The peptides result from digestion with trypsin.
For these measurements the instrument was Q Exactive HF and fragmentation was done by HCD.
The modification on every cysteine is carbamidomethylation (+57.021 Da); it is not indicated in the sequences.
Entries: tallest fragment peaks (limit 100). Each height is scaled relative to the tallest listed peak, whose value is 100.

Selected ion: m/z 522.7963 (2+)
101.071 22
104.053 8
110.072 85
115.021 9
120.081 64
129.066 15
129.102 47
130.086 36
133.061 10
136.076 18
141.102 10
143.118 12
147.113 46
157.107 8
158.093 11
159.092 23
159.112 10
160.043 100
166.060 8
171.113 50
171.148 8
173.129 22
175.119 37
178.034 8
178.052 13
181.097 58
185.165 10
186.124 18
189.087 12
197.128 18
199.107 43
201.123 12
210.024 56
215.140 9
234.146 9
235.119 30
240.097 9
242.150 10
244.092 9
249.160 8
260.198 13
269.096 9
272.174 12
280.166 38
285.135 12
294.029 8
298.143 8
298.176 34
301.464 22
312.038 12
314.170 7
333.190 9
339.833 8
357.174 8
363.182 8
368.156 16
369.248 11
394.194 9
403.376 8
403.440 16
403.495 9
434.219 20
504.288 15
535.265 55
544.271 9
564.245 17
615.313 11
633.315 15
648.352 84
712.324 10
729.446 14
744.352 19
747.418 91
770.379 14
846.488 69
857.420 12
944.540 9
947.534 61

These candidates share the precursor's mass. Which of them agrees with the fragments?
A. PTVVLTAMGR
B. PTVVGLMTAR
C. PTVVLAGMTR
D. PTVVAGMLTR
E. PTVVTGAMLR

Answer: A
Matching the b and y ions to the spectrum gives 10 for A, 7 for B, 8 for C, 7 for D and 7 for E.

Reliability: confident, 99%
Labelled peaks:
y1	175.119
y3	363.182
y4	434.219
y5	535.265
y6	648.352
y7	747.418
y8	846.488
y9	947.534
b2	199.107
b3	298.176
y1-H2O	157.107
y1-NH3	158.093
b2-H2O	181.097
b3-H2O	280.166
a2	171.113
imm(M)	104.053